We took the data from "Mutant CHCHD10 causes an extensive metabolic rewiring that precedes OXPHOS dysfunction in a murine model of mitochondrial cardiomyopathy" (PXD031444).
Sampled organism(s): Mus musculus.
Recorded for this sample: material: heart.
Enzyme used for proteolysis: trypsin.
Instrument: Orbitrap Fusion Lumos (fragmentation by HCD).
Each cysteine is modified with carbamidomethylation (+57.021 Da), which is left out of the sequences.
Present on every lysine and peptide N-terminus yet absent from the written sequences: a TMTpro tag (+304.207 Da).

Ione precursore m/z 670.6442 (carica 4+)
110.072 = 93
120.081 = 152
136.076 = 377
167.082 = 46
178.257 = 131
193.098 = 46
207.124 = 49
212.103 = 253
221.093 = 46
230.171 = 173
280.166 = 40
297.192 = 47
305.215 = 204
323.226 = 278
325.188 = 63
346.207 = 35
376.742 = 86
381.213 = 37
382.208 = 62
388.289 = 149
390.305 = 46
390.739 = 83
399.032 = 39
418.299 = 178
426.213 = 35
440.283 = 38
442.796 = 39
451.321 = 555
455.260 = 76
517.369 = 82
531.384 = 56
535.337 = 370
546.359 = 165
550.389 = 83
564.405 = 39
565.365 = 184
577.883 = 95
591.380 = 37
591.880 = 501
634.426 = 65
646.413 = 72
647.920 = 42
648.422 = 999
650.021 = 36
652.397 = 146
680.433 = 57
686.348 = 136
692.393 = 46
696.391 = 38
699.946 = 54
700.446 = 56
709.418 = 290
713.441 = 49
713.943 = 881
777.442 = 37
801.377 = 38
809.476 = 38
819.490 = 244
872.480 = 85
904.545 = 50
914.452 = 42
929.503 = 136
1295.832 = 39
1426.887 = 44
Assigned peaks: imm(F) (120.081); imm(Y) (136.076); internal GY-CO (193.098); internal PN (212.103); internal GY (221.093); tag ion (305.215); internal PNI (325.188); y4-H2O++ (346.207); internal PNIG (382.208); b2++ (442.796); y1 (451.321); b4++ (535.337); y2 (565.365); b5++ (591.880); b6++ (648.422); y3 (652.397); y4-NH3 (692.393); y4 (709.418); b7++ (713.943); b9++ (819.490); y5 (872.480); b11++ (904.545); y6 (929.503); b6 (1295.832); b7 (1426.887)
Peptide matches: {"FKGQILMPNIGYGSNK": "very strong"}
PTMs: only the fixed ones
Elemental formula: C104[13C]21H202N24[15N]6O31S
Calculated mass: 2678.5400 Da
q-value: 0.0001
Protein: Large ribosomal subunit protein eL32 (Rpl32, P62911)
Location: 49-64
Organism: Mus musculus
Neutral mass: 2678.548 Da
Stretches of unproven order: F1-K2, G3-Q4, P8-N9